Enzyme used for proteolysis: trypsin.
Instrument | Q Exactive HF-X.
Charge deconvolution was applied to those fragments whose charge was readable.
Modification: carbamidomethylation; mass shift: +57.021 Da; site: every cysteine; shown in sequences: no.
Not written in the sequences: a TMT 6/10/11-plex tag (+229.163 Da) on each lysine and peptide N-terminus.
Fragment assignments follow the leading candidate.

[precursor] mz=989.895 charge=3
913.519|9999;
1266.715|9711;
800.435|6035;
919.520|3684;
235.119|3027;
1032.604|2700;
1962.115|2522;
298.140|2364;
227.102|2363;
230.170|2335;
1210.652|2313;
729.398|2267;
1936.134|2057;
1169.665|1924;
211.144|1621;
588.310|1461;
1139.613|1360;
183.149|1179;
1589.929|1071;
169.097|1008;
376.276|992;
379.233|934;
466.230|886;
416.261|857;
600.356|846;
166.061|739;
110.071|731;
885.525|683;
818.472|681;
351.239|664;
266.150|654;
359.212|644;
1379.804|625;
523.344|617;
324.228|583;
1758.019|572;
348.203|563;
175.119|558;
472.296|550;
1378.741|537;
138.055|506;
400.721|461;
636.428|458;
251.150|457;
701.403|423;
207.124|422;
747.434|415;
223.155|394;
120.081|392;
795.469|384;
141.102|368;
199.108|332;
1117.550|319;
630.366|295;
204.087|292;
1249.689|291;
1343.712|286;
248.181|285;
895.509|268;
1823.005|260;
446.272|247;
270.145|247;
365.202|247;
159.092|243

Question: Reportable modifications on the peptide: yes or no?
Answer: None.

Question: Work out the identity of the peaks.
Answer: 175.119 is y1 +R; 446.272 is y4 +LGT; 747.434 is y7 +TSL; 818.472 is y8 +A; 919.520 is y9 +T; 1032.604 is y10 +I; 1169.665 is y11 +H; 1266.715 is y12 +P; 1379.804 is y13 +L; 1589.929 is y15 +PL; 795.469 is y15^2; 1758.019 is y17 +PA; 359.212 is b1 +E; 472.296 is b2 +L; 600.356 is b3 +Q; 729.398 is b4 +E; 800.435 is b5 +A; 913.519 is b6 +L; 1139.613 is b8 +PE; 1210.652 is b9 +A; 1378.741 is b11 +PA; 1249.689 is y12-NH3; 895.509 is b6-H2O; 701.403 is a4; 885.525 is a6; 141.102 is internal-AP-CO; 169.097 is internal-AP; 183.149 is internal-LP-CO; 199.108 is internal-PE-CO; 207.124 is internal-PH-CO; 211.144 is internal-LP; 223.155 is internal-HI-CO; 227.102 is internal-PE; 235.119 is internal-PH; 251.150 is internal-HI; 266.150 is internal-PAP; 298.140 is internal-PEA; 324.228 is internal-PLL; 348.203 is internal-LPH; 379.233 is internal-PAPL; 466.230 is internal-PEAPA; 110.071 is Imm-H; 230.170 is cleaved tag

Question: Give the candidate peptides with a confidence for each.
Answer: ELQEALPEAPAPLLPHITATSLLGTR - very strong, 99%